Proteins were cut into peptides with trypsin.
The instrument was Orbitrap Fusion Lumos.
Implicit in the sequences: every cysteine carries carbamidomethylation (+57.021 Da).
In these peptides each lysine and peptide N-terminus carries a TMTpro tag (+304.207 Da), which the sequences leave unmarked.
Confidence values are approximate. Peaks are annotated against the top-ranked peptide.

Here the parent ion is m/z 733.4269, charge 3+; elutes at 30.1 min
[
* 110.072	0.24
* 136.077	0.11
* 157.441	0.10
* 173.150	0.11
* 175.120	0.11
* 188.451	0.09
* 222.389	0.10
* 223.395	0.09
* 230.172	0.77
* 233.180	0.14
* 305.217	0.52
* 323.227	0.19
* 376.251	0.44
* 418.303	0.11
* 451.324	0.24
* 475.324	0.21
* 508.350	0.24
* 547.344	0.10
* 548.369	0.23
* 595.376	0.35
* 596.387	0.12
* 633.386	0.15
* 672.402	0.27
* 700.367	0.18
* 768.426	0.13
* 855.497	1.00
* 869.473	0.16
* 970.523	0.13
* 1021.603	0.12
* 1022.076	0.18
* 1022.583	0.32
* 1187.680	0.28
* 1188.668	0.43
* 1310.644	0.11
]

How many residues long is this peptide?
12 residues.

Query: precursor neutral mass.
2197.259 Da = 3 × (m/z − 1.00728).

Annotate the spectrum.
y(1) +K: 451.324
y(2) +G: 508.350
y(3) +S: 595.376
y(5) +PY: 855.497
y(6) +D: 970.523
b(1) +A: 376.251
b(2) +V: 475.324
b(4) +TG: 633.386
b(7)^2 +YKD: 672.402
a(3): 548.369
int. GYKD: 768.426
imm. Y: 136.077
cleaved tag: 305.217

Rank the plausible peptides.
AVTGYKDPYSGK
Estimated probability: 0.99

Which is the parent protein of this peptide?
Plectin (Plec, Q9QXS1), residues 4154 to 4165.

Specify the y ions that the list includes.
y1, y2, y3, y5 and y6.

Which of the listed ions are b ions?
b1, b2, b4 and b7.

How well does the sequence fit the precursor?
Referenced to the computed m/z of 733.4261, the error is +1.1 ppm.